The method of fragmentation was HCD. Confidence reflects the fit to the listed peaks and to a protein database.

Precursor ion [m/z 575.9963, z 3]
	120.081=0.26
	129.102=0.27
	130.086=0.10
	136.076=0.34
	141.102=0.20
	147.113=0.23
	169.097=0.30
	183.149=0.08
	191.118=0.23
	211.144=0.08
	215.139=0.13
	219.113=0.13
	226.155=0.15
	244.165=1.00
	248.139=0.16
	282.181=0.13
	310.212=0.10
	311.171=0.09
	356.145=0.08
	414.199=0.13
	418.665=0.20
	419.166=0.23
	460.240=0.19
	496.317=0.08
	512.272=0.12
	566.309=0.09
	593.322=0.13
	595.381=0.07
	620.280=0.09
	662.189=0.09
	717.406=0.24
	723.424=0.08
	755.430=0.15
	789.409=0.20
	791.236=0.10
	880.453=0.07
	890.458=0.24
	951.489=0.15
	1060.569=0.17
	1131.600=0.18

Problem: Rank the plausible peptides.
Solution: PALTLVAGLTSNKPTDK
ID confidence: very high, 99%

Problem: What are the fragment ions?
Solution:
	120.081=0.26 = unknown
	129.102=0.27 = y1-H2O
	130.086=0.10 = y1-NH3
	136.076=0.34 = unknown
	141.102=0.20 = a2
	147.113=0.23 = y1
	169.097=0.30 = b2
	183.149=0.08 = unknown
	191.118=0.23 = unknown
	211.144=0.08 = unknown
	215.139=0.13 = unknown
	219.113=0.13 = unknown
	226.155=0.15 = unknown
	244.165=1.00 = unknown
	248.139=0.16 = unknown
	282.181=0.13 = b3
	310.212=0.10 = unknown
	311.171=0.09 = unknown
	356.145=0.08 = unknown
	414.199=0.13 = unknown
	418.665=0.20 = unknown
	419.166=0.23 = unknown
	460.240=0.19 = y4
	496.317=0.08 = b5
	512.272=0.12 = unknown
	566.309=0.09 = y11++
	593.322=0.13 = unknown
	595.381=0.07 = b6
	620.280=0.09 = unknown
	662.189=0.09 = unknown
	717.406=0.24 = unknown
	723.424=0.08 = unknown
	755.430=0.15 = unknown
	789.409=0.20 = y7
	791.236=0.10 = unknown
	880.453=0.07 = unknown
	890.458=0.24 = y8
	951.489=0.15 = unknown
	1060.569=0.17 = y10
	1131.600=0.18 = y11

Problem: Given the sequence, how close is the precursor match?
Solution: From the calculated m/z, 575.9964, an error of -0.1 ppm follows.

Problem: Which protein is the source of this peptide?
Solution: Pyridoxal-dependent decarboxylase domain-containing protein 1 (PDXDC1, Q6P996), residues 319 to 335.

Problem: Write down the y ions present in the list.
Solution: y1, y4, y7, y8, y10 and y11.